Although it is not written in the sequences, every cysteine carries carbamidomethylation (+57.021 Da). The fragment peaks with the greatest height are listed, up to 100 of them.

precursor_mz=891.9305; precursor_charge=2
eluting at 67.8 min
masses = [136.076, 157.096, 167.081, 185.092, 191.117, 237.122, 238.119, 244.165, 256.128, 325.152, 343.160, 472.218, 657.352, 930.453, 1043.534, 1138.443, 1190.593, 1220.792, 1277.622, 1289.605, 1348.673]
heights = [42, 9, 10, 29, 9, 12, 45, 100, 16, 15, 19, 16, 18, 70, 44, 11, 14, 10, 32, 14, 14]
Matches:
* YSPSASFISADLGQDPK | 0.90
Mods: none | Mass error: -0.4 ppm | Matched intensity: 84% | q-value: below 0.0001 | Order taken from the database: Y1-S4, S9-D11, L12-D15, P16-K17
Marked peaks: y2 (244.165), y9 (930.453), internal PSA-H2O (238.119), y10 (1043.534), imm(Y) (136.076), y12 (1277.622), internal SP (185.092), internal SPSA (343.160), y6 (657.352), internal PSA (256.128), y11 (1190.593), y13 (1348.673), internal SP-H2O (167.081), internal SP-CO (157.096)

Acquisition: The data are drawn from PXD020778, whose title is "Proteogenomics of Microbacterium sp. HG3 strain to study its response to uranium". Sample origin: Microbacterium sp. Sample details: strain: HG3. The protease used was trypsin. Note that the instrument was Q Exactive HF.